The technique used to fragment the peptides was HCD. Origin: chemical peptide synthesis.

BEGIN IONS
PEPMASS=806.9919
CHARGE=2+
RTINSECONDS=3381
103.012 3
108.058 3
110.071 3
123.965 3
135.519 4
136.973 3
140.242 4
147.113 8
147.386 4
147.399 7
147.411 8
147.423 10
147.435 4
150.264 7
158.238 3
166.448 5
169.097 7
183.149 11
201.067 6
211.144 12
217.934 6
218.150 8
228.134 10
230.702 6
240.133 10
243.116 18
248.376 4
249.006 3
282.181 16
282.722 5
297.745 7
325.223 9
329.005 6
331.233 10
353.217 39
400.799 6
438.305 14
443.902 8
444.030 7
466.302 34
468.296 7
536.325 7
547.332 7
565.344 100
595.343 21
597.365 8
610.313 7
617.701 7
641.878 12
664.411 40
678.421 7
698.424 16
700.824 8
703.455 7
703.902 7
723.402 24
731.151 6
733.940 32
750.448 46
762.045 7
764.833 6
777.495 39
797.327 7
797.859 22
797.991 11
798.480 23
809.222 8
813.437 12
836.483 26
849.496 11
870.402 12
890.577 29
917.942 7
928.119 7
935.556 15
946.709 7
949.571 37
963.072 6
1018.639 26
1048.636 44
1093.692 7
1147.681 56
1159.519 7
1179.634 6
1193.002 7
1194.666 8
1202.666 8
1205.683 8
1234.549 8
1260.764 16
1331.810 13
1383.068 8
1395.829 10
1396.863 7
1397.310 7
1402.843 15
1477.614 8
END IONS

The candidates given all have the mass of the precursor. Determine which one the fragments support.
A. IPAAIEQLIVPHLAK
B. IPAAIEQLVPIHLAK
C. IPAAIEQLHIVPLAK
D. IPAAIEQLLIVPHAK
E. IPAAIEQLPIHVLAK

The peptide is IPAAIEQLIVPHLAK (A). Matched fragment ions of the b and y series: 27 for A, 25 for B, 22 for C, 22 for D and 22 for E.

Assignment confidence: 0.99
Interpreted peaks: Imm-H at 110.071, y1 at 147.113, int(PA) at 169.097, a2 at 183.149, b2 at 211.144, y2 at 218.150, int(PAA) at 240.133, b3 at 282.181, a4 at 325.223, y3 at 331.233, b4 at 353.217, a5 at 438.305, b5 at 466.302, y4 at 468.296, y5 at 565.344, b6 at 595.343, b12++ at 641.878, y6 at 664.411, b13++ at 698.424, b7 at 723.402, b14++ at 733.940, y14++ at 750.448, y7 at 777.495, precursor-H2O++ at 797.991, precursor-NH3++ at 798.480, b8 at 836.483, y8 at 890.577, b9 at 949.571, y9 at 1018.639, b10 at 1048.636, y10 at 1147.681, y11 at 1260.764, y12 at 1331.810, b13 at 1395.829, y13 at 1402.843